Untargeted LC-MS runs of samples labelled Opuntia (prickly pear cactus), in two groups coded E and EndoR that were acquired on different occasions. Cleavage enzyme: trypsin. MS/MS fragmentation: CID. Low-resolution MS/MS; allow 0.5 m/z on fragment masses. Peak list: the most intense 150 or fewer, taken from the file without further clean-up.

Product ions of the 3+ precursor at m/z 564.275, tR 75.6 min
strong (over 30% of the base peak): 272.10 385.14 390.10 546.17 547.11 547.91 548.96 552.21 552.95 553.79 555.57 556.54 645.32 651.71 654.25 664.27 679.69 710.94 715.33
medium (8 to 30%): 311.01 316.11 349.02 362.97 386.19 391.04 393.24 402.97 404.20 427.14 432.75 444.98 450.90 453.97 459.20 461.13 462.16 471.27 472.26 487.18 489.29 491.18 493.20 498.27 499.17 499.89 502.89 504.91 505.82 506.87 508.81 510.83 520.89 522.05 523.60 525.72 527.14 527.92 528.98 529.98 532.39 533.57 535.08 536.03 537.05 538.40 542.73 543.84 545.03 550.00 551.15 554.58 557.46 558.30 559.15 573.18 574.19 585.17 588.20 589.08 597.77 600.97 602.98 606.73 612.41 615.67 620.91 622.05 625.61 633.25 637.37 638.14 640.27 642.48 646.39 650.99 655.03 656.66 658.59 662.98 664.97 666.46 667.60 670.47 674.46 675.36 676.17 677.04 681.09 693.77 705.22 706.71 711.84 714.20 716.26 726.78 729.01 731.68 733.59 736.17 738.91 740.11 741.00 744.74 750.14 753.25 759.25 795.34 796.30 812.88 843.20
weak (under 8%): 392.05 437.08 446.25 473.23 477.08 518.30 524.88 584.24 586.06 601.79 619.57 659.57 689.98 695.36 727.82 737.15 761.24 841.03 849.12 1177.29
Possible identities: {"SDFTGLEGVFFTGASR": "90%"}
Modifications: none | Formula: C76H111N19O25 | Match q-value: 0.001
Labelled peaks: y4 = 390.10, y5 +T = 491.18, y9 2+ = 471.27, y12 2+ +GLE = 620.91, b9 2+ = 453.97, b11 2+ +FF = 600.97, b12 2+ +T = 651.71, b13 2+ +G = 679.69, b14 2+ +A = 715.33, b10-H2O 2+ = 518.30, y4 M+1 = 391.04